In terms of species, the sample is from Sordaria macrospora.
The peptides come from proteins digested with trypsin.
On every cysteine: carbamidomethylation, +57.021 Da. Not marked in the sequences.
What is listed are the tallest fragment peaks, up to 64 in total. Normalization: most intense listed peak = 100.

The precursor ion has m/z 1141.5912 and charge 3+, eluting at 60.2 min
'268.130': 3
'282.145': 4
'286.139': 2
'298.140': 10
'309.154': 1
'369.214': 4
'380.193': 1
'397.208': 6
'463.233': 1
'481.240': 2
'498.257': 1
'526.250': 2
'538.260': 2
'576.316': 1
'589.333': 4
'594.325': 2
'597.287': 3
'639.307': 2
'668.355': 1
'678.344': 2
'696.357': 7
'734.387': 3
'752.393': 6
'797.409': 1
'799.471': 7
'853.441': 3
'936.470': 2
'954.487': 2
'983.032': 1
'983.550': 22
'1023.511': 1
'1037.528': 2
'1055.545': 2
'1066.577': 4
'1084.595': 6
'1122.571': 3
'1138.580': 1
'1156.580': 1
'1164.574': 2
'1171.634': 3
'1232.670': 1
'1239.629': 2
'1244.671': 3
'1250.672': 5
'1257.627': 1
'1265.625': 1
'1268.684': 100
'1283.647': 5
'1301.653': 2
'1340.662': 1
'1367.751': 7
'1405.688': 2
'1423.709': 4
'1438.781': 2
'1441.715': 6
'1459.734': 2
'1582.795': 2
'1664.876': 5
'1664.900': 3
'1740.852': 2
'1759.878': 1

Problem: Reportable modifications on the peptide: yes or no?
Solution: No, none to report.

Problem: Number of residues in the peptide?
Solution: It has 34 residues.

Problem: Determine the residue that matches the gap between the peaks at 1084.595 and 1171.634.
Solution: Gap 87.039: serine (S), residue mass 87.032.

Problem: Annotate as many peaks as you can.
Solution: 589.33 y5 | 799.47 y7 +PI | 983.55 y9 +PS | 1084.60 y10 +T | 1171.63 y11 +S | 1268.68 y12 +P | 1367.75 y13 +V | 1438.78 y14 +A | 1664.88 y16 +PE | 538.26 b6 | 639.31 b7 +T | 752.39 b8 +I | 853.44 b9 +T | 954.49 b10 +T | 1055.55 b11 +T | 1156.58 b12 +T | 1257.63 b13 +T | 1459.73 b15 +TT | 1066.58 y10-H2O | 1250.67 y12-H2O | 734.39 b8-H2O | 936.47 b10-H2O | 1037.53 b11-H2O | 1138.58 b12-H2O | 1239.63 b13-H2O | 1340.66 b14-H2O | 1441.72 b15-H2O | 1740.85 b18-H2O | 268.13 internal PST-H2O | 282.15 internal SPP | 286.14 internal PST | 298.14 internal PEA | 309.15 internal PPN | 380.19 internal PPNA | 397.21 internal PTTP | 481.24 internal PPNAT | 526.25 internal PTTPE | 594.33 internal PPNATI | 597.29 internal PTTPEA

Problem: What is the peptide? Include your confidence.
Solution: ASPPNATITTTTTTTPTTPEAVPSTPSPISQQVK
Probability correct: 99%

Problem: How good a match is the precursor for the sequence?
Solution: With a calculated m/z of 1141.5894, the error comes to +1.6 ppm.

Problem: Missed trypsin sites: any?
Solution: No, none.

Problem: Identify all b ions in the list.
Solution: b6, b7, b8, b9, b10, b11, b12, b13 and b15.